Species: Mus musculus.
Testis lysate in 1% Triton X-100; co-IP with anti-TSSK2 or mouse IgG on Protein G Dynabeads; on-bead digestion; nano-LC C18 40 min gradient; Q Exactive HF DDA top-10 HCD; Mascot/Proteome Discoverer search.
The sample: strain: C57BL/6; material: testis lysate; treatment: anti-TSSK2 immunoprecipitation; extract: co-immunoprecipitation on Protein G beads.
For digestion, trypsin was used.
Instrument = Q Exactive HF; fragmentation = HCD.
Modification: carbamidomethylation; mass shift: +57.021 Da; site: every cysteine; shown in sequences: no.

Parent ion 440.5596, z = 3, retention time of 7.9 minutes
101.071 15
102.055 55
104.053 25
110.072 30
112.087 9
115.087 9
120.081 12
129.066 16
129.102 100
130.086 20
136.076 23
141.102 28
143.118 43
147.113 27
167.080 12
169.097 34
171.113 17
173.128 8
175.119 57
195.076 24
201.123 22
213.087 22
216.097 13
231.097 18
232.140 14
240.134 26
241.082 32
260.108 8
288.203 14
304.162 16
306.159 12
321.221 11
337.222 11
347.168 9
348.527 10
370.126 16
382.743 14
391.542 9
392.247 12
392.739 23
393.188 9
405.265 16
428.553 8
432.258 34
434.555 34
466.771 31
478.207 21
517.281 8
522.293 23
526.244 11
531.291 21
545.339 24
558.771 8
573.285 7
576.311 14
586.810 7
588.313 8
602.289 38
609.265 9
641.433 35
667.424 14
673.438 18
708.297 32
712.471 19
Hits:
1. EEEMQKIKER (prob. 0.99)
Theoretical neutral mass: 1318.6551 Da | Share of listed intensity explained: 37% | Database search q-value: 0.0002 | From protein: Myosin-11 (Myh11, Q69ZX3) | Location: 870-879 | Taxon: Mus musculus | Order not fixed by the main ion series: M4-Q5
Identified fragments:
immonium Q 101.07
a1 102.06
immonium M 104.05
immonium R-NH3 112.09
y1 175.12
a2 231.10
b2-H2O 241.08
y2 304.16
y5 2+ 337.22
b3-H2O 370.13
y6-H2O 2+ 392.25
y6-NH3 2+ 392.74
y3 432.26
precursor-H2O 3+ 434.56
y7 2+ 466.77
y8-H2O 2+ 522.29
y8 2+ 531.29
y4 545.34
b9 2+ 573.29
y9-H2O 2+ 586.81
y5 673.44